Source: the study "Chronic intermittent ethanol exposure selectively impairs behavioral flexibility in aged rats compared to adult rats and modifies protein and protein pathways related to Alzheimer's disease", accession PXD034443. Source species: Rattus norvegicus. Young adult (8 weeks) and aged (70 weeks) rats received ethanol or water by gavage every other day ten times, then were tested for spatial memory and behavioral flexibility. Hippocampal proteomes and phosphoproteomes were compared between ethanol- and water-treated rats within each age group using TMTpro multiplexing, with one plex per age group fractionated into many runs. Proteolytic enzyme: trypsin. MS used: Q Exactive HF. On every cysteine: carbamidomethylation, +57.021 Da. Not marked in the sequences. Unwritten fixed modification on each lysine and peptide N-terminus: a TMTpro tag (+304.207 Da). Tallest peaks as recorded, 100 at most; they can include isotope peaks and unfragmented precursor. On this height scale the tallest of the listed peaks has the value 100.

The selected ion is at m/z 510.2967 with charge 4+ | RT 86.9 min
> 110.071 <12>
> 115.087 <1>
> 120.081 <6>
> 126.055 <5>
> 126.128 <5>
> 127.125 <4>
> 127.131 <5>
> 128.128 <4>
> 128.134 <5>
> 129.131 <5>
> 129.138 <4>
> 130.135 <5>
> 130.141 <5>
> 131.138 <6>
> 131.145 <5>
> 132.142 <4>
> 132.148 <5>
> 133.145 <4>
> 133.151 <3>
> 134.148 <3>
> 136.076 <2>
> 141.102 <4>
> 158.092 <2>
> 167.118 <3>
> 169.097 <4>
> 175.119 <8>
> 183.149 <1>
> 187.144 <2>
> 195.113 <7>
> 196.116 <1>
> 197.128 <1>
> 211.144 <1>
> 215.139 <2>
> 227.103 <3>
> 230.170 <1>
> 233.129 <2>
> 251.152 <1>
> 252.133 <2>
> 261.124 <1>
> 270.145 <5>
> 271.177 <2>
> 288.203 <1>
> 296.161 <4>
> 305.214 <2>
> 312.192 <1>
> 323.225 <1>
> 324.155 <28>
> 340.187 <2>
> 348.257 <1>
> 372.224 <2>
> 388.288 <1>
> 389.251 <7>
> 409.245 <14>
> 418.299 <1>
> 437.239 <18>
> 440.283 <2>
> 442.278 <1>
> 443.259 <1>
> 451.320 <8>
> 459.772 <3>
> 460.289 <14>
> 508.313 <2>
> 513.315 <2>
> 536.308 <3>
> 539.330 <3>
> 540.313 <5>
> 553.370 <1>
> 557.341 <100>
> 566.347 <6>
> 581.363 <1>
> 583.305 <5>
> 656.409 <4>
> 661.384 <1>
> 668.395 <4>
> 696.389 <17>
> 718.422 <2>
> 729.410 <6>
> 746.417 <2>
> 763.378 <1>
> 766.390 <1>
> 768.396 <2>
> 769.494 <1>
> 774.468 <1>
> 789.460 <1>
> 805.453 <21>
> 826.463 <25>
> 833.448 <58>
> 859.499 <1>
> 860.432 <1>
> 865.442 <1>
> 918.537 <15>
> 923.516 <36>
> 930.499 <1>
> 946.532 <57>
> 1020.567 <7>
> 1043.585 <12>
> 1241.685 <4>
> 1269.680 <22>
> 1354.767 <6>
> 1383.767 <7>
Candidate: DYLHLPPEIVPATLR 99%
Mods: only the fixed ones; Elemental formula: C89[13C]7H153N21[15N]2O25; Matched intensity: 76%; Bond coverage: 13 of 14; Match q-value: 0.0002; Stretches of unproven order: P7-E8
Fragment ions: 175.119 = y1; 288.203 = y2; 389.251 = y3; 460.289 = y4; 557.341 = y5; 656.409 = y6; 769.494 = y7; 540.313 = y14+++; 583.305 = b2; 696.389 = b3; 833.448 = b4; 946.532 = b5; 1043.585 = b6; 1269.680 = b8; 158.092 = y1-NH3; 271.177 = y2-NH3; 372.224 = y3-NH3; 442.278 = y4-H2O; 443.259 = y4-NH3; 539.330 = y5-H2O; 668.395 = a3; 805.453 = a4; 918.537 = a5; 1241.685 = a8; 141.102 = int PA-CO; 167.118 = int PP-CO; 169.097 = int PA; 183.149 = int LP-CO; 187.144 = int TL-CO; 195.113 = int PP; 197.128 = int VP; 211.144 = int LP; 215.139 = int TL; 227.103 = int PE; 251.152 = int LH; 252.133 = int PAT-H2O; 270.145 = int PAT; 324.155 = int PPE; 340.187 = int PEI; 437.239 = int LPPE; 536.308 = int PPEIV; 110.071 = immonium H; 136.076 = immonium Y; 305.214 = tag ion; 126.128 = tag reporter; 127.125 = tag reporter; 127.131 = tag reporter; 128.128 = tag reporter; 128.134 = tag reporter; 129.131 = tag reporter; 129.138 = tag reporter; 130.135 = tag reporter; 130.141 = tag reporter; 131.138 = tag reporter; 131.145 = tag reporter; 132.142 = tag reporter; 132.148 = tag reporter; 133.145 = tag reporter; 133.151 = tag reporter; 134.148 = tag reporter; 196.116 = int PP isotope